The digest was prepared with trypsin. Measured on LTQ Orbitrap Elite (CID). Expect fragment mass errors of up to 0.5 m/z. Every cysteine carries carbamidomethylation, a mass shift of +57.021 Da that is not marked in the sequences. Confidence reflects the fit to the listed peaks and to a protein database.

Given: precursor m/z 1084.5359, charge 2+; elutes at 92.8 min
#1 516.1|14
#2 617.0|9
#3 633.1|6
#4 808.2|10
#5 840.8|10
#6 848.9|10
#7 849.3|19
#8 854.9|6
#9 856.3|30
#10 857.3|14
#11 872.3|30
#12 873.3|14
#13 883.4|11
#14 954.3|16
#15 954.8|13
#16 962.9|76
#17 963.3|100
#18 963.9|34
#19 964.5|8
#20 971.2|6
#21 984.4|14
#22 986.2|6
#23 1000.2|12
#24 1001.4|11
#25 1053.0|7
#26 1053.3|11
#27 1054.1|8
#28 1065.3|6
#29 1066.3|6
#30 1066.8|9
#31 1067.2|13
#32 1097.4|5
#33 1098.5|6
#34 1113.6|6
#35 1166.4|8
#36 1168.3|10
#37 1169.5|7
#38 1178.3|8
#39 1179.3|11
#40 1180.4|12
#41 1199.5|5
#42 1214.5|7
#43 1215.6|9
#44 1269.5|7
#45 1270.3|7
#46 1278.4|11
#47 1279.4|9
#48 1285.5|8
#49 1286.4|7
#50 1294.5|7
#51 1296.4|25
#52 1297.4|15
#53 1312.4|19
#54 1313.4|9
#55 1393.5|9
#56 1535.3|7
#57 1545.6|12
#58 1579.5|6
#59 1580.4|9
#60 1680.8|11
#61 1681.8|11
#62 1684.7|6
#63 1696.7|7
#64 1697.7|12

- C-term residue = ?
  R, arginine.

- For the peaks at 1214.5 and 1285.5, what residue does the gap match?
  The gap equals 71.0 and corresponds to alanine (A), which has a residue mass of 71.0.

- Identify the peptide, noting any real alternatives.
  DQPMPWQATLQPAATPIM(ox)R
Certainty: 90%
Could also be: DQPM(ox)PWQATLQPAATPIMR (prob. 10%)
The doubt is over which residue is modified.

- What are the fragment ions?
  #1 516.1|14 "?"
#2 617.0|9 "?"
#3 633.1|6 "y(5)"
#4 808.2|10 "?"
#5 840.8|10 "?"
#6 848.9|10 "y(15)²⁺"
#7 849.3|19 "?"
#8 854.9|6 "?"
#9 856.3|30 "?"
#10 857.3|14 "?"
#11 872.3|30 "y(8)"
#12 873.3|14 "y(8) isotope"
#13 883.4|11 "b(7)"
#14 954.3|16 "b(8)"
#15 954.8|13 "?"
#16 962.9|76 "?"
#17 963.3|100 "y(17)²⁺"
#18 963.9|34 "?"
#19 964.5|8 "?"
#20 971.2|6 "?"
#21 984.4|14 "?"
#22 986.2|6 "?"
#23 1000.2|12 "y(9)"
#24 1001.4|11 "?"
#25 1053.0|7 "?"
#26 1053.3|11 "?"
#27 1054.1|8 "?"
#28 1065.3|6 "?"
#29 1066.3|6 "?"
#30 1066.8|9 "?"
#31 1067.2|13 "?"
#32 1097.4|5 "?"
#33 1098.5|6 "?"
#34 1113.6|6 "y(10)"
#35 1166.4|8 "?"
#36 1168.3|10 "b(10)"
#37 1169.5|7 "?"
#38 1178.3|8 "?"
#39 1179.3|11 "?"
#40 1180.4|12 "?"
#41 1199.5|5 "?"
#42 1214.5|7 "y(11)"
#43 1215.6|9 "?"
#44 1269.5|7 "?"
#45 1270.3|7 "?"
#46 1278.4|11 "b(11)-H2O"
#47 1279.4|9 "b(11)-H2O isotope"
#48 1285.5|8 "y(12)"
#49 1286.4|7 "y(12) isotope"
#50 1294.5|7 "?"
#51 1296.4|25 "b(11)"
#52 1297.4|15 "b(11) isotope"
#53 1312.4|19 "?"
#54 1313.4|9 "?"
#55 1393.5|9 "b(12)"
#56 1535.3|7 "?"
#57 1545.6|12 "?"
#58 1579.5|6 "?"
#59 1580.4|9 "?"
#60 1680.8|11 "?"
#61 1681.8|11 "?"
#62 1684.7|6 "?"
#63 1696.7|7 "y(15)"
#64 1697.7|12 "?"

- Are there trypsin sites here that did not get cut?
  Missed cleavages: none.

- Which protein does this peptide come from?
  Cytochrome c oxidase subunit 2 (A4U53_25985, A0A179BNF7, Rhizobium leguminosarum), residues 23 to 41 (shared; other genes: 4).

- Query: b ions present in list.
  b7, b8, b10, b11 and b12.